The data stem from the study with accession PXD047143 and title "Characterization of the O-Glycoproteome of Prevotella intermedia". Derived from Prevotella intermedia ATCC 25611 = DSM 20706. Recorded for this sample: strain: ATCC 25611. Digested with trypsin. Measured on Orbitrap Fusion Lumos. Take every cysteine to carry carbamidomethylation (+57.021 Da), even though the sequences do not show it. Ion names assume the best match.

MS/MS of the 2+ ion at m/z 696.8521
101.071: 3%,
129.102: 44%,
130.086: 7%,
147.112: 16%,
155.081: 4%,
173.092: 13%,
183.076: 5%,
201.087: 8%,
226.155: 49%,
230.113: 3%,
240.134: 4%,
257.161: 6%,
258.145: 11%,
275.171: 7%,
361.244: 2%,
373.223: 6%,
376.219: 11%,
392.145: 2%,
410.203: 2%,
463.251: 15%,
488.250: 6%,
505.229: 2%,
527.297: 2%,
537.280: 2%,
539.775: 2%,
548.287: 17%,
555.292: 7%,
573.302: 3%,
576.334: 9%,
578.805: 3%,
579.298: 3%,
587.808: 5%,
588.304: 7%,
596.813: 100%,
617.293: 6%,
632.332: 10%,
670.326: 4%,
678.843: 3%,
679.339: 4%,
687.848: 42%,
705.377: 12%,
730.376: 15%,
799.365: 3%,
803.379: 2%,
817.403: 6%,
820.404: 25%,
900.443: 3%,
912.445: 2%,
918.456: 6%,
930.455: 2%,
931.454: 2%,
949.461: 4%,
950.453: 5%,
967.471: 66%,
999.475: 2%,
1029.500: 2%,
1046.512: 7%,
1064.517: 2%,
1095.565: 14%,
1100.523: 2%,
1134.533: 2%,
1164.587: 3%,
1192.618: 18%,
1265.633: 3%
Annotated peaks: 147.112 [y1] | 275.171 [y2] | 376.219 [y3] | 463.251 [y4] | 576.334 [y5] | 705.377 [y6] | 820.404 [y7] | 967.471 [y8] | 1095.565 [y9] | 548.287 [y9^2] | 1192.618 [y10] | 596.813 [y10^2] | 632.332 [y11^2] | 201.087 [b2] | 573.302 [b5] | 930.455 [b8] | 129.102 [y1-18] | 130.086 [y1-17] | 257.161 [y2-18] | 258.145 [y2-17] | 803.379 [y7-17] | 949.461 [y8-18] | 950.453 [y8-17] | 539.775 [y9-17^2] | 587.808 [y10-18^2] | 588.304 [y10-17^2] | 183.076 [b2-18] | 555.292 [b5-18] | 799.365 [b7-18] | 912.445 [b8-18] | 999.475 [b9-18] | 1100.523 [b10-18] | 173.092 [a2] | 687.848 [parent-18^2] | 226.155 [int(PK)] | 230.113 [int(TQ)] | 373.223 [int(PKF)] | 392.145 [int(FDE)] | 488.250 [int(PKFD)] | 505.229 [int(FDEL)] | 617.293 [int(PKFDE)] | 730.376 [int(PKFDEL)] | 101.071 [imm. Q] | 931.454 [b8 M+1]
Proposed peptide: EAPKFDELSTQK (0.99)
Monoisotopic mass: 1391.6933 Da; Precursor error: -2.6 ppm; Matched intensity: 90%; Cleavages seen: 11 of 11; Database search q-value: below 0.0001; Source protein: ATP synthase subunit beta (atpD, A0A0H5B424); Position in protein: 122-133; Neutral mass: 1391.690 Da